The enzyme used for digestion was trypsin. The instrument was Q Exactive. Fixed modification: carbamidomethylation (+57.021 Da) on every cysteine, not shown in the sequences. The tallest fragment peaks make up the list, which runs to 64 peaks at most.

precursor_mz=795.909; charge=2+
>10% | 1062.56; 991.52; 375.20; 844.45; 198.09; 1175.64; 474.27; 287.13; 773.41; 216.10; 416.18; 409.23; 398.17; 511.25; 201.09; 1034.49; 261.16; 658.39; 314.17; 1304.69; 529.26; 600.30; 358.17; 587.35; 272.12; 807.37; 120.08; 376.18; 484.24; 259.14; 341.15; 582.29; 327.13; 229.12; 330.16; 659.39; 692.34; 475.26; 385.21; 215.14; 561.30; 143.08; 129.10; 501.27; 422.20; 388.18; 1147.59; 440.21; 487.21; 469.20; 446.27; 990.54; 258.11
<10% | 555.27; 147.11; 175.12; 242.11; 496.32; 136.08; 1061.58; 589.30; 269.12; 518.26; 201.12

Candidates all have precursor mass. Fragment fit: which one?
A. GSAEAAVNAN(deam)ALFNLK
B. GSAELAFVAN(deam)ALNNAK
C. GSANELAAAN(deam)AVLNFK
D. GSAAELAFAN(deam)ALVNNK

GSAAELAFAN(deam)ALVNNK, choice D. The matched b and y ions number 5 for A, 4 for B, 2 for C and 17 for D.

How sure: high, 99%
Identified fragments: 120.08 = imm(F); 129.10 = y1-H2O; 143.08 = internal AA; 147.11 = y1; 198.09 = b3-H2O; 201.09 = internal AE; 216.10 = b3; 258.11 = internal AN(deam)A; 259.14 = a4; 261.16 = y2; 269.12 = b4-H2O; 272.12 = internal AAE; 287.13 = b4; 314.17 = internal AEL; 358.17 = y3-NH3; 375.20 = y3; 385.21 = internal AAEL; 388.18 = a5; 398.17 = b5-H2O; 416.18 = b5; 474.27 = y4; 501.27 = a6; 511.25 = b6-H2O; 529.26 = b6; 582.29 = b7-H2O; 587.35 = y5; 600.30 = b7; 658.39 = y6; 773.41 = y7; 844.45 = y8; 991.52 = y9; 1062.56 = y10; 1175.64 = y11; 1304.69 = y12